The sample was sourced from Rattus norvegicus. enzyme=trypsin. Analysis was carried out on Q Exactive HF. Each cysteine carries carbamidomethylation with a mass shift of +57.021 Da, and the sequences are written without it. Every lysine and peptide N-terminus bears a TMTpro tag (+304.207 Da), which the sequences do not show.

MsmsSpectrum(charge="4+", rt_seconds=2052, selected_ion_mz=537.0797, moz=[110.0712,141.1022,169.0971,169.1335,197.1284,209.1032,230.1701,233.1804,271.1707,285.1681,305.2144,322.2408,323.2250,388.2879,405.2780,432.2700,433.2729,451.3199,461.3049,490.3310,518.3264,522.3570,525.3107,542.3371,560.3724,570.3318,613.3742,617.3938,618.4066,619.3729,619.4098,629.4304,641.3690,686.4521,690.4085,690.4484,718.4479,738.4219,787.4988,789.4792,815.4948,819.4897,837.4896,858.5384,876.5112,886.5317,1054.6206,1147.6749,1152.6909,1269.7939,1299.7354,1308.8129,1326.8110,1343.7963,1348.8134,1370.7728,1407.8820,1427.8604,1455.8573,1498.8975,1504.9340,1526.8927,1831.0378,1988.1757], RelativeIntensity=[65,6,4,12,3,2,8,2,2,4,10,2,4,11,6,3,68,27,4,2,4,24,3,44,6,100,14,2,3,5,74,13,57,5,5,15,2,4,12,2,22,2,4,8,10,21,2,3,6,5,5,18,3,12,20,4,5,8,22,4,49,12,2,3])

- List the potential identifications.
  {"QHAPVKGEAPAK": "very high, 99%"}

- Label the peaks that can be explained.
    451.3199 y1 +K
  522.3570 y2 +A
  619.4098 y3 +P
  690.4484 y4 +A
  819.4897 y5 +E
  876.5112 y6 +G
  1308.8129 y7 +K
  1407.8820 y8 +V
  1504.9340 y9 +P
  433.2729 b1 +Q
  570.3318 b2 +H
  641.3690 b3 +A
  738.4219 b4 +P
  837.4896 b5 +V
  1269.7939 b6 +K
  1326.8110 b7 +G
  1455.8573 b8 +E
  1526.8927 b9 +A
  405.2780 a1
  542.3371 a2
  613.3742 a3
  1427.8604 a8
  1498.8975 a9
  141.1022 int(AP-CO)
  169.0971 int(AP)
  169.1335 int(PV-CO)
  197.1284 int(PV)
  209.1032 int(HA)
  490.3310 int(KG)
  619.3729 int(KGE)
  629.4304 int(PVK)
  686.4521 int(PVKG)
  690.4085 int(KGEA)
  815.4948 int(PVKGE)
  886.5317 int(PVKGEA)
  110.0712 imm. H
  305.2144 whole tag